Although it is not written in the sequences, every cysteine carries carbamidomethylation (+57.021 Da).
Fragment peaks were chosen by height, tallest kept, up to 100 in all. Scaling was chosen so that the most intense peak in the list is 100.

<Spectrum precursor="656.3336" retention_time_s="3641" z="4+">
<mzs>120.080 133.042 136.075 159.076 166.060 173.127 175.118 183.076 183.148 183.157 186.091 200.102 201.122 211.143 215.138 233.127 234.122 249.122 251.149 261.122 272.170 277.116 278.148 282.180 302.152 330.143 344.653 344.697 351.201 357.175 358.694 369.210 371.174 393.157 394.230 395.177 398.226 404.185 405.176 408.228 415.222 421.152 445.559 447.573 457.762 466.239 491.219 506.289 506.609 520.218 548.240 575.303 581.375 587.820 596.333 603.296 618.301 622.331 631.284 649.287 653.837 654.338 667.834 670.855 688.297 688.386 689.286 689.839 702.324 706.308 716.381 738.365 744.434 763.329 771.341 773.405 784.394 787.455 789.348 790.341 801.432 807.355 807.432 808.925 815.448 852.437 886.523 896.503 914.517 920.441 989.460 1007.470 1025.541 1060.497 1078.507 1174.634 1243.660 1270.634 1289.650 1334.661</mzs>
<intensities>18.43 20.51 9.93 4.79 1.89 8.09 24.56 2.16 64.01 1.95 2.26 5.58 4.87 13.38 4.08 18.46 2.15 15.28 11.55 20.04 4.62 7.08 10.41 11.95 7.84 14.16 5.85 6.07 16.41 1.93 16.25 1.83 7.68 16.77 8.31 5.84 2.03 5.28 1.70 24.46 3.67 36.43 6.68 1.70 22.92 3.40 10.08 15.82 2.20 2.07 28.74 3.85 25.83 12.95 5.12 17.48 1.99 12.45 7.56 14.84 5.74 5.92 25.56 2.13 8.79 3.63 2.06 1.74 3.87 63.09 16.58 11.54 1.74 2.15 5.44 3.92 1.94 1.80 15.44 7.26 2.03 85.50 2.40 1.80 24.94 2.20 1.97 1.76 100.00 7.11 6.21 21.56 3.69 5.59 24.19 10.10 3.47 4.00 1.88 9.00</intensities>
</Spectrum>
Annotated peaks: imm(C(cam)) at 133.04 | imm(Y) at 136.08 | internal AS at 159.08 | internal SI-CO at 173.13 | y1 at 175.12 | internal PI-CO at 183.15 | internal SI at 201.12 | internal PI at 211.14 | internal IT at 215.14 | internal PY-CO at 233.13 | b2 at 251.15 | internal PY at 261.12 | internal PIA at 282.18 | b5++ at 302.15 | y7-H2O++ at 344.65 | b6++ at 358.69 | internal PIAS at 369.21 | internal CPI at 371.17 | y8-H2O++ at 395.18 | y3 at 404.19 | b7++ at 408.23 | internal PYC at 421.15 | b11+++ at 445.56 | b8++ at 457.76 | b4 at 466.24 | y4 at 491.22 | b9++ at 506.29 | internal VPYC at 520.22 | y5 at 548.24 | a5 at 575.30 | b10++ at 587.82 | b5 at 603.30 | internal PYCPI at 631.28 | y6 at 649.29 | b11++ at 667.83 | y7-H2O at 688.30 | a6 at 688.39 | y7-NH3 at 689.29 | internal PYCPIA at 702.32 | y7 at 706.31 | b6 at 716.38 | a7 at 787.46 | y8-H2O at 789.35 | y8 at 807.36 | b7 at 815.45 | a8 at 886.52 | b8-H2O at 896.50 | b8 at 914.52 | y9 at 920.44 | y10-H2O at 989.46 | y10 at 1007.47 | y11-H2O at 1060.50 | y11 at 1078.51 | b10 at 1174.63 | y13-H2O at 1270.63 | b11 at 1334.66
Plausible peptides:
1. IHQSHLVVPYCPIASITGTGSNDR - very strong, 99%
Precursor error: +1.2 ppm
Matched intensity: 78%
Protein: Nucleoporin POM152 (POM152, P39685)
Location: 368-391
Neutral mass: 2621.305 Da

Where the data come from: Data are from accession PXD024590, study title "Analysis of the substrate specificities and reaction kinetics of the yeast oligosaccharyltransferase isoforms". Derived from Saccharomyces cerevisiae. The study compares the two isoforms of the yeast oligosaccharyltransferase complex, containing either Ost3p or Ost6p, purified from engineered strains that express only one isoform. Mass spectrometry of the purified complexes measured glycosylation site occupancy (after EndoH treatment) and site-specific glycan profiles on the complex glycoproteins Stt3p, Wbp1p and Ost1p. Kinetic assays with synthetic peptides and lipid-linked oligosaccharides were done separately by UPLC. The sample: strain: BY4742 derivative; material: purified oligosaccharyltransferase complex; genotype: OST3 complex only (ost6 deletion, OST3 overexpression, OST4-1D4 tag); extract: tryptic peptides, EndoH deglycosylated. Proteins were digested with trypsin. Note that the data were acquired on Q Exactive with HCD fragmentation.